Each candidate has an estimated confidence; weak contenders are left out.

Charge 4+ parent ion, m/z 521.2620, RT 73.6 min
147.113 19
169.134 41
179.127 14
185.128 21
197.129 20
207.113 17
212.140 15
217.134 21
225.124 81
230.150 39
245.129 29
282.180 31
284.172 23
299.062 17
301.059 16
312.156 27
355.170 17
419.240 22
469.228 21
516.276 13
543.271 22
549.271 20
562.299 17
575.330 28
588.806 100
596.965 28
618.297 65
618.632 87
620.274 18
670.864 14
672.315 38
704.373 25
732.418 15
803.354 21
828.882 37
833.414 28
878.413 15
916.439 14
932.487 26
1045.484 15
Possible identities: {"TKPVDLHM[Oxidation]VELMEMQHK": "99%"}
Matched intensity: 40%
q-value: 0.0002
Measured neutral mass: 2081.019 Da
Matched peaks:
147.113 19 y1
169.134 41 ?
179.127 14 ?
185.128 21 ?
197.129 20 ?
207.113 17 ?
212.140 15 b2-H2O
217.134 21 ?
225.124 81 ?
230.150 39 b2
245.129 29 ?
282.180 31 ?
284.172 23 y2
299.062 17 ?
301.059 16 ?
312.156 27 int(PVD)
355.170 17 ?
419.240 22 ?
469.228 21 ?
516.276 13 ?
543.271 22 y4
549.271 20 ?
562.299 17 int(PVDLH)
575.330 28 ?
588.806 100 ?
596.965 28 ?
618.297 65 y15^3+
618.632 87 y15^3+ isotope
620.274 18 ?
670.864 14 ?
672.315 38 y5
704.373 25 ?
732.418 15 ?
803.354 21 y6
828.882 37 y13^2+
833.414 28 ?
878.413 15 y14^2+
916.439 14 y7
932.487 26 ?
1045.484 15 y8

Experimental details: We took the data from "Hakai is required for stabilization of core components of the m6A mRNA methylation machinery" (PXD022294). Sample species: Drosophila melanogaster. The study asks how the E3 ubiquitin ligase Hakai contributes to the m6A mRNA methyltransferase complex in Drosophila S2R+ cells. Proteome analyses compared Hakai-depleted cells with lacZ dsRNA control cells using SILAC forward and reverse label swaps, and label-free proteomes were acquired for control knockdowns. Conditions of this sample: strain: S2R+; material: cells; silac mix: Hakai knockdown (heavy) vs lacZ control knockdown (light), forward. Protein digestion was performed with trypsin. Fragmentation by HCD; spectra measured on Q Exactive Plus.